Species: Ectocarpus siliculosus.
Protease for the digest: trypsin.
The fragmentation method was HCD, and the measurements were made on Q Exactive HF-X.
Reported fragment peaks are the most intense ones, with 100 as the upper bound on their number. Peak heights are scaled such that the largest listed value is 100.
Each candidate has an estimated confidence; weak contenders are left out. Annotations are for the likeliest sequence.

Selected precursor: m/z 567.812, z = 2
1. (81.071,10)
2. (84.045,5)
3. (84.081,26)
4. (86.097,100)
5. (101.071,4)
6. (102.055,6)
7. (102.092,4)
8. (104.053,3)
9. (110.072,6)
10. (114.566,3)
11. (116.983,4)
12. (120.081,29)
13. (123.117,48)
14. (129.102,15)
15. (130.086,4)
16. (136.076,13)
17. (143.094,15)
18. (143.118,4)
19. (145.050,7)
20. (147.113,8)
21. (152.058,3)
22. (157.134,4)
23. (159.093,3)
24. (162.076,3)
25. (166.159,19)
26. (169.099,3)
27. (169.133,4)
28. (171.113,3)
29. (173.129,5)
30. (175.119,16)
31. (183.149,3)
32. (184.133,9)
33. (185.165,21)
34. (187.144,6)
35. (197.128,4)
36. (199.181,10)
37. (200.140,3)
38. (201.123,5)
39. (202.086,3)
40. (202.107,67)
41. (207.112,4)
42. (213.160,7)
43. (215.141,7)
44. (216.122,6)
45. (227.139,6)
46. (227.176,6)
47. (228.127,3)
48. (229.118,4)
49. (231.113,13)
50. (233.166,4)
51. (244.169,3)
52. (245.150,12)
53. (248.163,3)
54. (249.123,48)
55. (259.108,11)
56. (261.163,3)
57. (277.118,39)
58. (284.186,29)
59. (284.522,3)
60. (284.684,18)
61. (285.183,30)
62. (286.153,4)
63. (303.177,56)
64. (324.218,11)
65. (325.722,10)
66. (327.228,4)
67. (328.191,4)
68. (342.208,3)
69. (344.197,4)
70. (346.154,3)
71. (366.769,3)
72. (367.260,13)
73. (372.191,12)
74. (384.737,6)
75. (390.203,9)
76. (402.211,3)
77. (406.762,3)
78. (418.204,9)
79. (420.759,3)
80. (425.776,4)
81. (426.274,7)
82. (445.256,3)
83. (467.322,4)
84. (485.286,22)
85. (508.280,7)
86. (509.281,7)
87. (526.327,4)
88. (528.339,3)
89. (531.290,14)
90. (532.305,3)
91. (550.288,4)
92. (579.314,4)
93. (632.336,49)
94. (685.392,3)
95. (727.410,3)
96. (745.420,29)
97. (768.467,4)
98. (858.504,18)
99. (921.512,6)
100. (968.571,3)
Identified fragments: 175.119 (y1), 303.177 (y2), 418.204 (y3), 531.290 (y4), 632.336 (y5), 745.420 (y6), 858.504 (y7), 277.118 (b2), 390.203 (b3), 286.153 (y2-NH3), 727.410 (y6-H2O), 259.108 (b2-H2O), 372.191 (b3-H2O), 102.055 (a1), 249.123 (a2), 199.181 (int(LL-CO)), 201.123 (int(LD-CO)), 227.176 (int(LL)), 229.118 (int(LD)), 84.045 (imm E-H2O), 86.097 (imm L/I), 101.071 (imm Q), 120.081 (imm F)
Rank 1: EFLLTLDQR (confident)
Share of listed intensity explained: 43% | Bond coverage: 7 of 8 | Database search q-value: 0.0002